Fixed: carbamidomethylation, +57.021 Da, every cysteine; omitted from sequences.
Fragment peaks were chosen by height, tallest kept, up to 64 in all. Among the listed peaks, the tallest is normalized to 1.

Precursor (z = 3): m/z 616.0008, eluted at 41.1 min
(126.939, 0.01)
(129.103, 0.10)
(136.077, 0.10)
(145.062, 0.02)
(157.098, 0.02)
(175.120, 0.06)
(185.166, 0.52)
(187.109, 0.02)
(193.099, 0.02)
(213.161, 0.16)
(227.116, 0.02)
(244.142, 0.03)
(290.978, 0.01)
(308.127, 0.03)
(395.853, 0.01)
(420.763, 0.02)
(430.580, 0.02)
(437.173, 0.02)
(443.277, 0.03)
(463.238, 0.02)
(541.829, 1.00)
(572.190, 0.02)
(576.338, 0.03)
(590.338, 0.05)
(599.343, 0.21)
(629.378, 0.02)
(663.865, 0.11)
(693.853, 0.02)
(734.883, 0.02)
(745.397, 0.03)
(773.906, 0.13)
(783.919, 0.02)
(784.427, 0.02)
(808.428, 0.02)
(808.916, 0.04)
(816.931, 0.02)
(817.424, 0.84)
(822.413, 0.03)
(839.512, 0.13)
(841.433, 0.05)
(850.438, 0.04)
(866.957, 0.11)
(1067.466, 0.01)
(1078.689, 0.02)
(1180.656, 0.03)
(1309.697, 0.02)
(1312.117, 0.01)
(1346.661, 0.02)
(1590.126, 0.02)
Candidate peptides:
* LVSGYEN(deam)SRPININLR (99%)
Chemical formula: C80H132N24O26
Cleavages seen: 10 of 15
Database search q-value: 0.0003
Order taken from the database: S8-R9, P10-I11, N12-L15
What each peak is:
175.120 y1
629.378 y5
839.512 y7
541.829 y9^2+
599.343 y10^2+
663.865 y11^2+
745.397 y12^2+
773.906 y13^2+
817.424 y14^2+
866.957 y15^2+
213.161 b2
1180.656 y10-NH3
590.338 y10-H2O^2+
1309.697 y11-NH3
808.916 y14-NH3^2+
185.166 a2
145.062 int. SG
187.109 int. VS
244.142 int. SR
308.127 int. SGY
437.173 int. SGYE
136.077 Y immonium

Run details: Proteins were digested with trypsin. Note that the data were acquired on Orbitrap Exploris 480 with HCD fragmentation.